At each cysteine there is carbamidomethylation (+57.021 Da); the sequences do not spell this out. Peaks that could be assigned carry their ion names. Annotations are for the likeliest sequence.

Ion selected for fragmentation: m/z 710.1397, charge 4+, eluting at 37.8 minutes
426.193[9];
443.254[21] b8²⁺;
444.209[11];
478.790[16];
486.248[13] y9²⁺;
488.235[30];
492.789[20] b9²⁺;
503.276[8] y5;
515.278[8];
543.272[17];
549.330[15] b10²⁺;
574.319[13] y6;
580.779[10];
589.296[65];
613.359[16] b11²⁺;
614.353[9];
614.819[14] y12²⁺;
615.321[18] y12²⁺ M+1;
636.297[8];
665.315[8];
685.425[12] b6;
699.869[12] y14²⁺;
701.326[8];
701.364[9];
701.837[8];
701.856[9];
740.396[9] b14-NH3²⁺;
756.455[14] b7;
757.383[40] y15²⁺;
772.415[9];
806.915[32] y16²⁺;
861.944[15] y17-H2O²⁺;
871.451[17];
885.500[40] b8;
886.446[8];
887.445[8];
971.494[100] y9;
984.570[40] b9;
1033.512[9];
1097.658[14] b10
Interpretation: KKVESIAEVLQVN[Deamidated]GISAVPYHAGLDAK
Confidence: 0.90
Formula: C127H209N33O40
Calculated monoisotopic mass: 2836.5335 Da
Error: -1.3 ppm
Share of listed intensity explained: 63%
Bonds covered: 12 of 26
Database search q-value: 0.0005
Measured neutral mass: 2836.530 Da
Order not fixed by the main ion series: K1-I6, G14-I15, S16-V18, P19-H21, G23-K27

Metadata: Sample organism: Flavobacterium sp. F52. Conditions of this sample: strain: DSM2064 (UW101); material: whole cells; medium: minimal A medium with xyloglucan. Cleavage enzyme: trypsin. Data were collected on Orbitrap Fusion.